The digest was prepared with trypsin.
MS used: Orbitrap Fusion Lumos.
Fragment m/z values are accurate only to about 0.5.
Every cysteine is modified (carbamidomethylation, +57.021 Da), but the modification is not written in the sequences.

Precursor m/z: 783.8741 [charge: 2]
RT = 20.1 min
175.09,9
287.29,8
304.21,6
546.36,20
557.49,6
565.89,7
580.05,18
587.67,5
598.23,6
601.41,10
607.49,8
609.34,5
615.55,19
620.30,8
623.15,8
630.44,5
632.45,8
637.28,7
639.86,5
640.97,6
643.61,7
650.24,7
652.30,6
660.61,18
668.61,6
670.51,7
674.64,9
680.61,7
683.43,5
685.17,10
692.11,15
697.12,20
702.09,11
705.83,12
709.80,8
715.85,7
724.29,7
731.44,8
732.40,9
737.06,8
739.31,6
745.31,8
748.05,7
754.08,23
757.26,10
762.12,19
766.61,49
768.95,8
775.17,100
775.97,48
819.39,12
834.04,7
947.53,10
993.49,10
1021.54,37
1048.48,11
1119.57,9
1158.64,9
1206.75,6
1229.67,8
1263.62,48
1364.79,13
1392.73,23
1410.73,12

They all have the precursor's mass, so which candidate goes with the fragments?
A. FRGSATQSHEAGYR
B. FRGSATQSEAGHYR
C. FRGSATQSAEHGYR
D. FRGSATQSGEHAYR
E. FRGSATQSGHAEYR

Best fit: D
b and y ions matched: 16 for A, 17 for B, 16 for C, 20 for D and 16 for E.

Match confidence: 99%
Peaks accounted for: 175.09 -> y1 | 287.29 -> b2-NH3 | 304.21 -> b2 | 546.36 -> y4 | 580.05 -> b11++ | 615.55 -> b12++ | 620.30 -> b6 | 632.45 -> y12++ | 697.12 -> b13++ | 731.44 -> b7-NH3 | 732.40 -> y6 | 775.17 -> precursor-H2O++ | 819.39 -> y7 | 947.53 -> y8 | 993.49 -> a10 | 1021.54 -> b10 | 1048.48 -> y9 | 1119.57 -> y10 | 1158.64 -> b11 | 1206.75 -> y11 | 1229.67 -> b12 | 1263.62 -> y12 | 1392.73 -> b13